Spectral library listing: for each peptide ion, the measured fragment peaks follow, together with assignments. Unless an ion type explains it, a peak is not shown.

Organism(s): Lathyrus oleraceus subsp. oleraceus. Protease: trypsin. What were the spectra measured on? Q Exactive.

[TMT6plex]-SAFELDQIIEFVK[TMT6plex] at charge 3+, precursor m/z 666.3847
120.081  12.2 = Imm-F,
199.180  3.3 = int II-CO,
201.123  2.3 = int LD-CO,
215.139  6.2 = int EL-CO,
225.123  2.0 = int EL-H2O,
227.175  1.6 = int II,
229.118  10.8 = int LD,
230.170  25.3 = tag ion,
243.134  8.3 = int EL,
244.093  11.5 = int DQ,
249.123  3.5 = int FE-CO,
277.118  2.7 = int FE,
289.207  1.7 = a1,
317.202  8.0 = b1,
340.150  3.4 = int ELD-H2O,
357.176  3.8 = int LDQ,
358.160  1.2 = int ELD,
359.248  1.1 = y1-NH3,
360.244  3.9 = a2,
376.275  59.3 = y1,
388.239  21.0 = b2,
390.201  1.6 = int FEL,
475.344  35.1 = y2,
507.313  5.6 = a3,
535.307  32.7 = b3,
622.412  35.0 = y3,
636.355  12.7 = a4,
646.337  1.2 = b4-H2O,
664.350  100.0 = b4,
733.445  7.3 = y4-H2O,
749.440  4.1 = a5,
751.454  26.7 = y4,
759.423  2.9 = b5-H2O,
777.434  30.4 = b5,
864.538  15.5 = y5,
874.453  3.9 = b6-H2O,
892.461  66.8 = b6,
977.625  1.3 = y6,
992.526  9.9 = a7,
1002.509  1.5 = b7-H2O,
1020.520  45.5 = b7,
1133.606  4.8 = b8
Conf.: 99%